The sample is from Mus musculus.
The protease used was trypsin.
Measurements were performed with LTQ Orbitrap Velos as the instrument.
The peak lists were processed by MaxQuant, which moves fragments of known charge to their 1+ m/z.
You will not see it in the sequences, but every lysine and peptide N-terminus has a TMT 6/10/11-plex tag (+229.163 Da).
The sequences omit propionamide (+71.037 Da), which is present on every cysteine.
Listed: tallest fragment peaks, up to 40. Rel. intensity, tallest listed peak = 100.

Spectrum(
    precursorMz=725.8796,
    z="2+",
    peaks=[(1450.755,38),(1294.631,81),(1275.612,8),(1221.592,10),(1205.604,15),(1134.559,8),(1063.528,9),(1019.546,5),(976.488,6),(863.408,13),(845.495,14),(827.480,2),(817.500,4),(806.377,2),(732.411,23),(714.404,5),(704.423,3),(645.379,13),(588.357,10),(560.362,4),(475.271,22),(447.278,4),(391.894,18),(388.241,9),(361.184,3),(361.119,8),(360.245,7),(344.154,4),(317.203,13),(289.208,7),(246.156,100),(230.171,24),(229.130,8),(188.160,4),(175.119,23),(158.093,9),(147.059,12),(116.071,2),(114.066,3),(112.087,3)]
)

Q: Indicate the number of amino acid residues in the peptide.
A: Residues: 12.

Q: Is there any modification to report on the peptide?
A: None to report.

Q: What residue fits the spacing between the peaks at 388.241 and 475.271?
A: They sit 87.030 apart, and that matches serine (S) (residue mass 87.032).

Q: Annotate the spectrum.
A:
- 175.119: y1
- 246.156: y2
- 361.184: y3
- 806.377: y7
- 863.408: y8
- 976.488: y9
- 1063.528: y10
- 1134.559: y11
- 317.203: b1
- 388.241: b2
- 475.271: b3
- 588.357: b4
- 645.379: b5
- 732.411: b6
- 845.495: b7
- 1019.546: b8
- 1205.604: b10
- 158.093: y1-17
- 229.130: y2-17
- 344.154: y3-17
- 714.404: b6-18
- 827.480: b7-18
- 289.208: a1
- 360.245: a2
- 447.278: a3
- 560.362: a4
- 817.500: a7
- 1450.755: precursor
- 361.119: int(CAD)
- 112.087: immonium R-17
- 230.171: whole tag

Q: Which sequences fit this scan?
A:
- SASIGSLCADAR, 0.99